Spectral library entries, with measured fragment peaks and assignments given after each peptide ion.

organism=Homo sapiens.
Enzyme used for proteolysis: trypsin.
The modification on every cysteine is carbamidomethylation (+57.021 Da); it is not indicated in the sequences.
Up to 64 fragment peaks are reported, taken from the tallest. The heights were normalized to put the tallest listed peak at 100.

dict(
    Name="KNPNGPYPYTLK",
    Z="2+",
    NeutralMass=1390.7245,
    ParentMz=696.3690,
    productMz=[101.1079, 104.0712, 115.0871, 122.0814, 122.0909, 129.1023, 130.0862, 136.0756, 147.1127, 169.1337, 175.1192, 178.0537, 184.1090, 191.0826, 197.1285, 198.1243, 208.1081, 209.0922, 210.0253, 212.0210, 212.1022, 216.2965, 225.1353, 226.1183, 243.1449, 260.1960, 261.1240, 272.1725, 292.1648, 319.1725, 344.1603, 361.2427, 362.1715, 374.2304, 422.7565, 484.2179, 529.2381, 566.7886, 575.2978, 603.3527, 621.3611, 650.4002, 682.3466, 687.3593, 687.8550, 747.4554, 771.3726, 881.4766, 890.4120, 938.4949, 1003.4742, 1035.5153, 1052.5396, 1072.5656, 1098.4583, 1099.4535, 1114.5403, 1115.5287, 1131.5773, 1132.5607, 1149.5939, 1245.6339, 1263.6219, 1274.5728],
    intensity=[5, 5, 2, 42, 3, 100, 4, 8, 15, 4, 5, 5, 5, 2, 5, 5, 9, 10, 39, 15, 8, 12, 3, 20, 16, 7, 2, 3, 3, 7, 3, 7, 2, 2, 3, 2, 2, 2, 4, 2, 18, 2, 3, 3, 4, 8, 5, 6, 2, 14, 3, 2, 7, 4, 2, 9, 2, 2, 2, 6, 42, 2, 4, 2],
    ann=["a1+", "", "", "", "", "y1-H2O+", "y1-NH3+", "imm(Y)", "y1+", "", "", "", "", "", "", "", "", "", "", "", "", "", "b2-H2O+", "b2-NH3+", "b2+", "y2+", "", "", "", "", "int(PYT-H2O)", "y3+", "int(PYT)", "", "", "", "int(PNGPY)", "y10-NH3++", "y10++", "y5-H2O+", "y5+", "", "", "precursor-H2O++", "precursor-NH3++", "", "b7+", "y7+", "", "y8+", "", "y9-NH3+", "y9+", "", "", "", "b10-H2O+", "b10-NH3+", "y10-H2O+", "", "y10+", "b11+", "y11+", ""]
)
Conf.: confident, 99%

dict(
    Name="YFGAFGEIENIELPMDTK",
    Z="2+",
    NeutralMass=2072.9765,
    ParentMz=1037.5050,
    productMz=[147.1131, 159.0766, 175.1191, 201.0868, 228.1340, 230.1132, 233.1648, 248.1603, 261.1596, 276.1332, 283.1440, 311.1386, 334.1380, 344.1275, 359.1560, 363.1871, 368.1599, 394.1760, 411.2019, 439.1968, 445.1735, 452.2264, 462.1977, 488.2875, 494.2299, 541.2465, 558.2687, 573.2693, 581.7668, 591.2798, 599.3023, 616.2682, 652.3412, 704.3634, 815.3862, 833.4062, 910.4308, 946.4869, 1011.4647, 1060.5298, 1112.5101, 1165.8630, 1189.5763, 1219.8799, 1220.2135, 1220.5500, 1241.5634, 1302.6633, 1303.6506, 1388.6289, 1394.1123, 1431.6735, 1442.1943, 1443.1414, 1475.6639, 1476.6427, 1488.7205, 1490.6852, 1635.8092, 1636.7791, 1645.7509, 1702.8016, 1763.8774, 1815.8534],
    intensity=[4, 11, 9, 6, 5, 8, 13, 18, 19, 15, 25, 14, 5, 8, 6, 7, 37, 5, 10, 12, 9, 5, 4, 5, 4, 5, 9, 9, 4, 100, 4, 4, 5, 27, 5, 17, 4, 7, 5, 10, 12, 5, 12, 4, 5, 4, 15, 12, 7, 11, 4, 5, 11, 16, 20, 6, 17, 7, 9, 7, 7, 17, 4, 5],
    ann=["y1+", "", "", "", "int(NI)", "", "", "y2+", "", "int(FGA)", "a2+", "b2+", "int(FGE)", "int(PMD)", "", "y3+", "b3+", "", "a4+", "b4+", "int(PMDT)", "", "", "", "y4+", "", "", "y5-H2O+", "", "y5+", "", "", "", "y6+", "", "y7+", "", "y8+", "", "y9+", "", "", "y10+", "", "", "", "", "y11+", "", "", "", "", "", "", "", "", "y13+", "", "", "", "", "", "", ""]
)
Conf.: probable, 90%

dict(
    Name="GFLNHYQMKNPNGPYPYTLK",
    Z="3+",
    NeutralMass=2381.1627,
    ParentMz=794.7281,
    productMz=[177.1022, 184.1080, 195.0762, 205.0971, 212.1027, 233.1284, 242.1499, 252.1095, 260.1445, 260.1968, 261.1231, 269.1236, 292.1296, 318.1815, 344.1595, 361.2437, 362.1709, 484.2205, 512.2133, 529.2424, 541.2888, 566.2957, 566.7913, 569.2837, 575.3007, 608.2911, 608.7840, 617.2960, 619.2778, 621.3605, 665.3046, 704.3538, 714.3351, 715.3287, 732.3502, 751.3528, 789.0542, 802.3661, 817.8986, 843.3826, 860.4039, 872.8973, 873.3945, 881.4781, 881.9120, 899.4050, 907.4439, 916.4182, 938.4985, 974.4181, 975.9834, 991.4453, 1005.9618, 1008.4700, 1035.5126, 1052.5410, 1062.4976, 1119.5410, 1132.5652, 1149.5947, 1215.5739, 1216.5649, 1233.5848, 1263.6392],
    intensity=[37, 9, 7, 29, 27, 13, 14, 9, 12, 23, 10, 11, 8, 12, 17, 20, 12, 11, 9, 8, 20, 10, 16, 26, 28, 14, 29, 32, 13, 88, 10, 10, 8, 9, 35, 8, 19, 8, 9, 8, 42, 11, 13, 44, 13, 10, 9, 8, 80, 12, 11, 49, 9, 13, 10, 28, 8, 22, 18, 100, 21, 28, 19, 18],
    ann=["a2+", "int(NP-CO)", "", "b2+", "int(NP)", "int(PY-CO)", "", "int(NH)", "int(MK)", "y2+", "int(PY)", "int(PNG)", "int(YQ)", "b3+", "int(PYT-H2O)", "y3+", "int(PYT)", "", "", "int(PNGPY)", "a5+", "y10-H2O++", "y10-NH3++", "b5+", "y10++", "b10-H2O++", "b10-NH3++", "b10++", "", "y5+", "", "a6+", "b6-H2O+", "", "b6+", "b13++", "precursor-NH3+++", "", "", "b7-NH3+", "b7+", "b15-NH3++", "b15-NH3++ isotope", "y7+", "", "", "y15++", "", "y8+", "b8-NH3+", "y16++", "b8+", "", "", "y9-NH3+", "y9+", "", "b9+", "y10-NH3+", "y10+", "b10-H2O+", "b10-NH3+", "b10+", "y11+"]
)
Conf.: confident, 99%